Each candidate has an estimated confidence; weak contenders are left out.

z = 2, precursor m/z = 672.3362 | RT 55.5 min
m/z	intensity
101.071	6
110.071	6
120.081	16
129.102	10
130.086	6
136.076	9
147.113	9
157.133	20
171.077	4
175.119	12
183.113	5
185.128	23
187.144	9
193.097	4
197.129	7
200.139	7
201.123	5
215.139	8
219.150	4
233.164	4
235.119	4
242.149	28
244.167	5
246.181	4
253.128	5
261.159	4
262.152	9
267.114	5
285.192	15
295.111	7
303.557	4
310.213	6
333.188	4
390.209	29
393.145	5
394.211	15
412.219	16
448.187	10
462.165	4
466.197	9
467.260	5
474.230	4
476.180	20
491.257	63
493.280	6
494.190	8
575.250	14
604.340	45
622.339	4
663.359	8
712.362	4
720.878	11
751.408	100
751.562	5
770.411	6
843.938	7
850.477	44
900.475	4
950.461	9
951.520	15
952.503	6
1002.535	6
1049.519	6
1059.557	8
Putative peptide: LAGC(triox)TVFITGASR
Probability: 0.90
Competing matches: nothing close
Molecular formula: C56H94N16O20S; Monoisotopic mass: 1342.6551 Da; Error: +2.0 ppm; Bonds covered: 11 of 12; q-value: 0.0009; Protein: Hydroxysteroid dehydrogenase-like protein 2 (HSDL2, A4FUZ6); Neutral mass: 1342.658 Da
Assignments:
175.12,y1
262.15,y2
333.19,y3
390.21,y4
491.26,y5
604.34,y6
751.41,y7
850.48,y8
951.52,y9
185.13,b2
242.15,b3
393.15,b4
494.19,b5
474.23,y5-17
467.26,y9-18^2
476.18,b5-18
575.25,b6-18
157.13,a2
466.20,a5
183.11,internal TV-18
187.14,internal IT-28
197.13,internal IT-18
201.12,internal TV
215.14,internal IT
233.16,internal FI-28
261.16,internal FI
120.08,Imm-F

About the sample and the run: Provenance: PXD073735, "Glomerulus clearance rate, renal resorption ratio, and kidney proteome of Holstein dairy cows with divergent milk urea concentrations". Species: Bos taurus. The sample was digested using trypsin. These spectra were measured on Q Exactive HF.